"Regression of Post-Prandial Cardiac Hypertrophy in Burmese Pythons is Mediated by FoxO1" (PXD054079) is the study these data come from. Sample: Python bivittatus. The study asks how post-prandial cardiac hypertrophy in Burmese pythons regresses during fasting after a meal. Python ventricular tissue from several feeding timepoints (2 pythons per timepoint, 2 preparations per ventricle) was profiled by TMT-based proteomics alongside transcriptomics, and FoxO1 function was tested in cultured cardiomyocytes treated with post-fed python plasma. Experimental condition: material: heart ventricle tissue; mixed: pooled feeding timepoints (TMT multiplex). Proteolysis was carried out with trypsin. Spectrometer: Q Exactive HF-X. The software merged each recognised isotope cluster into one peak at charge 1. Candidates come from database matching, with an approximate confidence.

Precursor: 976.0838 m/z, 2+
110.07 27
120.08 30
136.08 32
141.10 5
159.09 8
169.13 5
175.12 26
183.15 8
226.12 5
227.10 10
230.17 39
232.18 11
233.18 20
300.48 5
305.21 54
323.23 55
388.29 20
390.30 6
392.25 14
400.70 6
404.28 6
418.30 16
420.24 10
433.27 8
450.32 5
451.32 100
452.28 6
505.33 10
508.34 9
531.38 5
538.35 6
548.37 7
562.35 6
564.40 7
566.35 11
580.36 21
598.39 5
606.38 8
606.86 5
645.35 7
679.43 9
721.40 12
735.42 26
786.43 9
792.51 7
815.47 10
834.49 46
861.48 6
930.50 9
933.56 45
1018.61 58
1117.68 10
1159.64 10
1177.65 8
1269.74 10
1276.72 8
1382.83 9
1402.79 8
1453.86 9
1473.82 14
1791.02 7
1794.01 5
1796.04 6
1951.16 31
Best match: [+304.2071]-SLTEVVPQ[+0.9840]LLDK[+304.2071]
Conf.: confident, 98%
Other possibilities: nothing close
Calculated monoisotopic mass: 1950.1534 Da; Cleavages seen: 10 of 11; Source protein: Laminin subunit alpha-4 (LAMA4, A0A9F2R0Q6); Residues: 789-800; Organism: Python bivittatus; Neutral mass: 1950.153 Da; Order not fixed by the main ion series: P7-Q8
Peak assignments:
451.32: y(1)
566.35: y(2)
679.43: y(3)
792.51: y(4)
1018.61: y(6)
1117.68: y(7)
392.25: b(1)
505.33: b(2)
606.38: b(3)
735.42: b(4)
834.49: b(5)
933.56: b(6)
1159.64: b(8)
1951.16: precursor
305.21: intact tag